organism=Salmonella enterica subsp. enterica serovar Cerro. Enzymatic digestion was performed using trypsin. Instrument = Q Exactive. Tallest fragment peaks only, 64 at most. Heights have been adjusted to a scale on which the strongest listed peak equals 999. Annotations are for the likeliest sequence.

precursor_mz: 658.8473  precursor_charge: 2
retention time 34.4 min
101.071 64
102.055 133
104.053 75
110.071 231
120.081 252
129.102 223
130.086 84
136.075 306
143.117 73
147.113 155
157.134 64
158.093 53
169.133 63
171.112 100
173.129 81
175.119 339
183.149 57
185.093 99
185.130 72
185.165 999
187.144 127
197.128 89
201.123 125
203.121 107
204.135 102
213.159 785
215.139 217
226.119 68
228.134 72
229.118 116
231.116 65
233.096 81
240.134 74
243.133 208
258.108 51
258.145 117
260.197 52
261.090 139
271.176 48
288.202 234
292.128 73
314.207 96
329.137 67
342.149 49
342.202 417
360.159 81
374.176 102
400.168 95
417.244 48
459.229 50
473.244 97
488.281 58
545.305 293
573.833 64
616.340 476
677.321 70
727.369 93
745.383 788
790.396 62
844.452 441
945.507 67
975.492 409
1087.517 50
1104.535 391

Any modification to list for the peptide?
None.

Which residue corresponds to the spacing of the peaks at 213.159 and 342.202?
The distance between the peaks is 129.043, which fits the residue mass of glutamate (E), 129.043.

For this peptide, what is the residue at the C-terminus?
That is arginine (R).

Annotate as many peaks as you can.
102.055  immonium E
104.053  immonium M
158.093  y1-NH3
175.119  y1
185.165  a2
201.123  int. VE-CO
203.121  int. MV-CO
213.159  b2
215.139  int. LE-CO
229.118  int. VE
231.116  int. MV
233.096  int. EM-CO
243.133  int. LE
258.108  int. EAG
261.090  int. EM
271.176  y2-NH3
288.202  y2
314.207  a3
342.149  int. EMV-H2O
342.202  b3
360.159  int. EMV
374.176  int. LEM
417.244  y3
473.244  b4
488.281  y4
545.305  y5
616.340  y6
727.369  y7-H2O
745.383  y7
844.452  y8
975.492  y9
1087.517  y10-NH3
1104.535  y10

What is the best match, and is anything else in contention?
- VLEMVEAGAELR - 0.99

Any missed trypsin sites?
The peptide contains none.